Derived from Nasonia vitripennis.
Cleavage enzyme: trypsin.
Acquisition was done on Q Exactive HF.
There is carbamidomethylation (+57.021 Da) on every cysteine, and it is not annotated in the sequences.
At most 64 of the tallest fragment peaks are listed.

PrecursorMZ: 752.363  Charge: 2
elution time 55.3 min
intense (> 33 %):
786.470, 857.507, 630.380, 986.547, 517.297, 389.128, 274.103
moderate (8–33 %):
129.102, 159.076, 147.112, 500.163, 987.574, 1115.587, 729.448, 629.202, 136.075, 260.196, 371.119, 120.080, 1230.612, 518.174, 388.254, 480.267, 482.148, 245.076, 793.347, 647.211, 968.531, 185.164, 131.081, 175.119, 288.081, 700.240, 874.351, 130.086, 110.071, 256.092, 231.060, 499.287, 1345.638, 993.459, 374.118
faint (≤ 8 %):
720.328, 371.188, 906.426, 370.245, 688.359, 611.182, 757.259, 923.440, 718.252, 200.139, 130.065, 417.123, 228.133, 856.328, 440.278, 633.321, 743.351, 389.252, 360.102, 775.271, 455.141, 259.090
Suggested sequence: TGDDEEAGVIEQLK
Certainty: firm
PTMs: none | Molecular formula: C62H102N16O27 | Monoisotopic mass: 1502.7100 Da | Explained intensity: 80% | Protein match: Exportin-2 (100123062, A0A7M7G7W3) | Organism: Nasonia vitripennis | Neutral mass: 1502.711 Da | Order taken from the database: T1-G2
Fragment assignments: {"y1-H2O": 129.102, "y1-NH3": 130.086, "a2": 131.081, "y1": 147.112, "b2": 159.076, "internal AGV": 228.133, "internal DD": 231.060, "internal DE": 245.076, "b3-H2O": 256.092, "internal EE": 259.090, "y2": 260.196, "b3": 274.103, "internal GDD": 288.081, "internal DDE": 360.102, "y3-H2O": 370.245, "b4-H2O": 371.119, "internal DEE": 374.118, "y3": 388.254, "b4": 389.128, "internal GDDE": 417.123, "y4-H2O": 499.287, "b5-H2O": 500.163, "y4": 517.297, "b5": 518.174, "b6-H2O": 629.202, "y5": 630.380, "b6": 647.211, "b7-H2O": 700.240, "b7": 718.252, "y6": 729.448, "prec-H2O++": 743.351, "b8-H2O": 757.259, "b8": 775.271, "y7": 786.470, "b9-H2O": 856.328, "y8": 857.507, "y9-H2O": 968.531, "y9": 986.547, "y10": 1115.587, "y11": 1230.612, "y12": 1345.638}